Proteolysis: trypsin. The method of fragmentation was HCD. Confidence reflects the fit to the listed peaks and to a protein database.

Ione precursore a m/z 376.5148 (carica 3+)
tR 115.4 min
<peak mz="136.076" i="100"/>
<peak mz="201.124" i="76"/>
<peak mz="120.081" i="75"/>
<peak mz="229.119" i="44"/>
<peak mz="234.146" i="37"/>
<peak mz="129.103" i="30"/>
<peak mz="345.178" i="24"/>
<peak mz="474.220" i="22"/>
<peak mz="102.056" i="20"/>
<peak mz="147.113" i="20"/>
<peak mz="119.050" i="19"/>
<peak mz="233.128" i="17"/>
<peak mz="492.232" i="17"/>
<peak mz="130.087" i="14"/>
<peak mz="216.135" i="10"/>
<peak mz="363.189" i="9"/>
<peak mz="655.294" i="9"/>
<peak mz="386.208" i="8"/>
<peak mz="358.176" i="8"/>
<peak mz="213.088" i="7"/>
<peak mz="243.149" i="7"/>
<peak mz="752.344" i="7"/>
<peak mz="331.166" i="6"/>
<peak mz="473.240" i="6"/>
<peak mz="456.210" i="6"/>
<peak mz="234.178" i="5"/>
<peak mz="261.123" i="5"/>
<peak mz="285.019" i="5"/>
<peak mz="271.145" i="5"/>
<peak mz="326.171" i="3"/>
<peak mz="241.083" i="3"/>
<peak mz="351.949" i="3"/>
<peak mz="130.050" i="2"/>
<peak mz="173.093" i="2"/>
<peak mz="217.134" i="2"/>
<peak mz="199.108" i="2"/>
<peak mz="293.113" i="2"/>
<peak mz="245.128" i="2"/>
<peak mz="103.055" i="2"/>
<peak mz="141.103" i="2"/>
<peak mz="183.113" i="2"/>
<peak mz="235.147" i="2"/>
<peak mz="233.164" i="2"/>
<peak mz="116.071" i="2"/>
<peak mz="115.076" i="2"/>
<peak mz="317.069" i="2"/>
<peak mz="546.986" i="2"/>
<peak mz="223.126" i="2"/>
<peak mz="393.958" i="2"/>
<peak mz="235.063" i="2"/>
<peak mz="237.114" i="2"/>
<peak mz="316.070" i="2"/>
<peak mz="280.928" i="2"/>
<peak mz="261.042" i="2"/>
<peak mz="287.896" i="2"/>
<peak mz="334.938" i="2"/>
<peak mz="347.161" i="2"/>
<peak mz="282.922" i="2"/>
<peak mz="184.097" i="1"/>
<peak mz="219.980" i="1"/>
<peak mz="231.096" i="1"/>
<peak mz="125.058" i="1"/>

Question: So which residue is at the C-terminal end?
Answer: Lysine (K).

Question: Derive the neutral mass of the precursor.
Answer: Computed: 1126.523 Da. Method: (m/z − 1.00728) × 3.

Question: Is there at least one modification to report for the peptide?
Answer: No modification to report.

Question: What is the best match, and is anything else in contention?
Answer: DLFPYEESK (prob. 99%)

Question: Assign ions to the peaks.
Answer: immonium Y at 136.076, a(2) at 201.124, immonium F at 120.081, b(2) at 229.119, y(2) at 234.146, y(1)-H2O at 129.103, y(3)-H2O at 345.178, y(4)-H2O at 474.220, immonium E at 102.056, y(1) at 147.113, PY-CO internal at 233.128, y(4) at 492.232, y(1)-NH3 at 130.087, y(2)-H2O at 216.135, y(3) at 363.189, y(5) at 655.294, b(3)-H2O at 358.176, y(6) at 752.344, b(4) at 473.240, PY internal at 261.123, y(3)-H2O++ at 173.093, FP-CO internal at 217.134, YE internal at 293.113, FP internal at 245.128, y(2) iso1 at 235.147

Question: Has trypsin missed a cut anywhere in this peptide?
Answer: Count: 0.